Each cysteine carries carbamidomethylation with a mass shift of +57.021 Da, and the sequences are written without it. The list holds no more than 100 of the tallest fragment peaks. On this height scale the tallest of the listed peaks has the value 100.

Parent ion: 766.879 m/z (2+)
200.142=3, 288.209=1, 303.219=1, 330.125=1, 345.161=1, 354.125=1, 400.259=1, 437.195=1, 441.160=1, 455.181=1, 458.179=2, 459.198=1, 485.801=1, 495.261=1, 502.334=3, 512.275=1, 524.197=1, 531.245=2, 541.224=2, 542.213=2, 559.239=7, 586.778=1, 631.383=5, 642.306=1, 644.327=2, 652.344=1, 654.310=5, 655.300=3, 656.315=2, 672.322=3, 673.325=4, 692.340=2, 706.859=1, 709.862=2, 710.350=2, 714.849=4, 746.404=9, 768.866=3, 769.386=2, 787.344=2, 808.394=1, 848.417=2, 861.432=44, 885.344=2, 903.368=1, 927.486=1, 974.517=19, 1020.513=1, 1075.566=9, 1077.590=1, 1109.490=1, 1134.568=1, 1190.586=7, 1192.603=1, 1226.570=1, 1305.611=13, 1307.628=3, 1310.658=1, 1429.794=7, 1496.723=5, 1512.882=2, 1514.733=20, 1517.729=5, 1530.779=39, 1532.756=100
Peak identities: 288.209 y2; 502.334 y3; 631.383 y4; 746.404 y5; 861.432 y6; 974.517 y7; 1075.566 y8; 1190.586 y9; 1305.611 y10; 709.862 y11++; 559.239 b5; 672.322 b6; 787.344 b7; 441.160 b4-NH3; 541.224 b5-H2O; 542.213 b5-NH3; 654.310 b6-H2O; 655.300 b6-NH3; 885.344 b8-NH3; 200.142 a2; 531.245 a5; 644.327 a6; 1532.756 parent
Proposed sequence: NLDDTIDDEK[+86.0368]LR (0.90)
Modified residues: hydroxyisobutyrylation on K10
Chemical formula: C63H105N17O27
Monoisotopic mass: 1531.7366 Da
Bonds covered: 10 of 11
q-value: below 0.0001
Protein: Polyadenylate-binding protein (Pabpc4, Q6PHQ9)
Residues: 300-311
Species: Mus musculus
Precursor neutral mass: 1531.743 Da
Order not shown by the fragments: L11-R12

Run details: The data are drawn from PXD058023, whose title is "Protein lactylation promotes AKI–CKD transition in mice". Species of origin: Mus musculus. Recorded for this sample: material: kidney. Protein digestion was performed with trypsin. What were the spectra measured on? timsTOF Pro. Fragments with a clear isotope pattern were recalculated as singly charged ions.